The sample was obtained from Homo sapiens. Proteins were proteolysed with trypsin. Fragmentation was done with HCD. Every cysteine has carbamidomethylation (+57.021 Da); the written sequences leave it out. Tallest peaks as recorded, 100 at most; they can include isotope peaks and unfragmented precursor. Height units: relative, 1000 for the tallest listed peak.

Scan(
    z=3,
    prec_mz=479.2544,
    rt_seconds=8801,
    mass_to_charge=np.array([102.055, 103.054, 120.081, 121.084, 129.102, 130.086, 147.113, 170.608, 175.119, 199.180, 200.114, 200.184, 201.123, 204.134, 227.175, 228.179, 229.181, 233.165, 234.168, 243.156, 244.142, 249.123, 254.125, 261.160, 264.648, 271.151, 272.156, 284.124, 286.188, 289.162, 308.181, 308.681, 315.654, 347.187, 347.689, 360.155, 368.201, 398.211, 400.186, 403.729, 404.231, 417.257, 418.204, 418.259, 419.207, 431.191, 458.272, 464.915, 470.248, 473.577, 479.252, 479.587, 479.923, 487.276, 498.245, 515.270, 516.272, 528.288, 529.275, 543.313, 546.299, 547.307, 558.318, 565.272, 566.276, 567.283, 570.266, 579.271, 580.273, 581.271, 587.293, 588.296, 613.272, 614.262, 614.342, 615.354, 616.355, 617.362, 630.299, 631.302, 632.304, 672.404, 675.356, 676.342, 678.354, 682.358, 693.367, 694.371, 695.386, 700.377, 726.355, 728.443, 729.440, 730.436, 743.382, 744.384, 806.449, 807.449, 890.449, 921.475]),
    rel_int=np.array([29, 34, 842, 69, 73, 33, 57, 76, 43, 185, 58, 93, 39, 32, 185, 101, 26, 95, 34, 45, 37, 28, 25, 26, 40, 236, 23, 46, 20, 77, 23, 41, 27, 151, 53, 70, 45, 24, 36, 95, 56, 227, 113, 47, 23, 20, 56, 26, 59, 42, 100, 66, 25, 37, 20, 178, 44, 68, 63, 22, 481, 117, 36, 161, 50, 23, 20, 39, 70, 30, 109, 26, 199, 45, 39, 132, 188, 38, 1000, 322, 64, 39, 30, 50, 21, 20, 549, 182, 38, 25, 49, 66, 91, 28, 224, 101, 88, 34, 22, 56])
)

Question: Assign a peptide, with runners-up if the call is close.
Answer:
1) [Carbamyl]-RAPFDLFENRK (near certain, 99%)

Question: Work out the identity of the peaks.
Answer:
* 102.06 = immonium E
* 120.08 = immonium F
* 121.08 = immonium F iso1
* 129.10 = y1-H2O
* 130.09 = y1-NH3
* 147.11 = y1
* 200.11 = b1
* 233.17 = LF-CO internal
* 234.17 = LF-CO internal iso1
* 243.16 = a2
* 254.13 = b2-NH3
* 261.16 = LF internal
* 264.65 = y4-H2O++
* 271.15 = b2
* 272.16 = b2 iso1
* 286.19 = y2-NH3
* 315.65 = b5++
* 347.19 = y5++
* 347.69 = y5++ iso1
* 360.16 = PFD internal
* 368.20 = b3
* 403.73 = y6++
* 404.23 = y6++ iso1
* 417.26 = y3
* 418.26 = y3 iso1
* 431.19 = APFD internal
* 473.58 = precursor-NH3+++
* 479.25 = precursor+++
* 479.59 = precursor+++ iso1
* 479.92 = precursor+++ iso2
* 487.28 = a4
* 498.25 = b4-NH3
* 515.27 = b4
* 516.27 = b4 iso1
* 528.29 = y4-H2O
* 529.28 = y4-NH3
* 546.30 = y4
* 547.31 = y4 iso1
* 613.27 = b5-NH3
* 630.30 = b5
* 631.30 = b5 iso1
* 632.30 = b5 iso2
* 675.36 = y5-H2O
* 676.34 = y5-NH3
* 693.37 = y5
* 694.37 = y5 iso1
* 726.36 = b6-NH3
* 743.38 = b6
* 744.38 = b6 iso1
* 806.45 = y6
* 807.45 = y6 iso1
* 890.45 = b7
* 921.48 = y7

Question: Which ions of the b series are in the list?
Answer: b1, b2, b3, b4, b5, b6 and b7.